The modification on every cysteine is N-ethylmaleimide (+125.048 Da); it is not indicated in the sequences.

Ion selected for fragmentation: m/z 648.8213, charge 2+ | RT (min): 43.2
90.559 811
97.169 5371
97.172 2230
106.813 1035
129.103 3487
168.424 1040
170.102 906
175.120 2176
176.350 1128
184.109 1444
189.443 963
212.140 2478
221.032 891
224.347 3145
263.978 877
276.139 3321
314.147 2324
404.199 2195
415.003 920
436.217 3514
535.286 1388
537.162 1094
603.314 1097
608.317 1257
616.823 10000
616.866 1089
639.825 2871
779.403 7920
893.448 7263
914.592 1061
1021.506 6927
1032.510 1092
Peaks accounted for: 175.120 y1 +R, 436.217 y4 +SSS, 535.286 y5 +V, 779.403 y7 +PF, 893.448 y8 +N, 1021.506 y9 +Q, 276.139 b2 +M[Oxidation]K, 404.199 b3 +Q, 212.140 b2-CH4SO, 616.823 p-CH4SO++, 639.825 p-H2O++
Top candidate: M[Oxidation]KQNPFVSSSR
How sure: confident
Error: -0.9 ppm
Matched intensity: 60%
Protein match: GEO07453p1 (RpL26, Q9VVU2)
Protein positions: 1-11
Organism: Drosophila melanogaster
Observed mass: 1295.628 Da
Order taken from the database: M1-K2, P5-F6

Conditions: Sample: Drosophila melanogaster. Experimental condition: strain: S2R+; material: cells; genotype: control knockdown (lacZ dsRNA). Proteolysis: trypsin. How were the spectra acquired? On Q Exactive Plus, using HCD.